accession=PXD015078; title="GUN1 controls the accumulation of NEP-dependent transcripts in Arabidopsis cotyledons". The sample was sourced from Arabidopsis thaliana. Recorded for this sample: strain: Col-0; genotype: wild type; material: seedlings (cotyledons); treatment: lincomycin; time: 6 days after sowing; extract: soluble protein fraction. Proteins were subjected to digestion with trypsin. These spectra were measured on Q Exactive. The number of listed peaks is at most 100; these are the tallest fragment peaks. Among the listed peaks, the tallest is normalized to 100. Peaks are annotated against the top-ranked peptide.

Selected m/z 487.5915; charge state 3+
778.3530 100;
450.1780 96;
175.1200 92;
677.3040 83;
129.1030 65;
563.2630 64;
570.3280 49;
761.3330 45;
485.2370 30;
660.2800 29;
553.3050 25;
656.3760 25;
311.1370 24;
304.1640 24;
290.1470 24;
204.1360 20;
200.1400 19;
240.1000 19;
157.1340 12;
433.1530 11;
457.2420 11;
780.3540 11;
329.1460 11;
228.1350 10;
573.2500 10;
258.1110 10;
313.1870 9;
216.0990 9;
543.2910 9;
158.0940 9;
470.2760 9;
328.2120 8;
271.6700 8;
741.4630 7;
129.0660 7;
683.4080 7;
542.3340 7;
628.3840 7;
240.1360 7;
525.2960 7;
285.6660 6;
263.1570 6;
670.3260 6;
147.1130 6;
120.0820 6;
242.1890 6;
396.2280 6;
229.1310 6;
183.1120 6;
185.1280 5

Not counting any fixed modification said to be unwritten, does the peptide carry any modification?
Yes, the peptide is modified: carbamidomethylation on C10.

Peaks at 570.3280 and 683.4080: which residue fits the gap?
They sit 113.0800 apart, and that matches leucine or isoleucine (L/I) (residue mass 113.0841).

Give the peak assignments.
- y(1)+, 175.1200
- y(2)+, 290.1470
- y(3)+, 450.1780
- y(4)+, 563.2630
- y(5)+, 677.3040
- y(6)+, 778.3530
- b(2)+, 242.1890
- b(5)+, 570.3280
- b(5)++, 285.6660
- b(6)+, 683.4080
- y(1)-NH3+, 158.0940
- y(3)-NH3+, 433.1530
- y(5)-NH3+, 660.2800
- y(6)-NH3+, 761.3330
- b(5)-NH3+, 553.3050
- a(5)+, 542.3340
- int(AI-CO), 157.1340
- int(AI), 185.1280
- int(NL-CO), 200.1400
- int(TN), 216.0990
- int(NL), 228.1350
- int(EQ-H2O), 240.1000
- int(EQ), 258.1110
- int(EQA-H2O), 311.1370
- int(QAI), 313.1870
- int(EQA), 329.1460
- int(KEQA), 457.2420

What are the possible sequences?
IKEQAITNLC[Carbamidomethyl]DR - very high

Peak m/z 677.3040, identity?
m/z 677.3040 is identified as y(5)+, representing the last 5 residues (NLCDR), charge 1+.

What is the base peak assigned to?
m/z 778.3530 corresponds to y(6)+, i.e. the last 6 residues (TNLCDR), charge 1+.

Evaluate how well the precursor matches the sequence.
The m/z should be 487.5890 in theory, so the error is +5.0 ppm.

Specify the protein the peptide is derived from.
26S proteasome non-ATPase regulatory subunit 11 homolog (RPN6, Q9LP45), residues 42 to 53 (not unique: other genes encoding it, 1).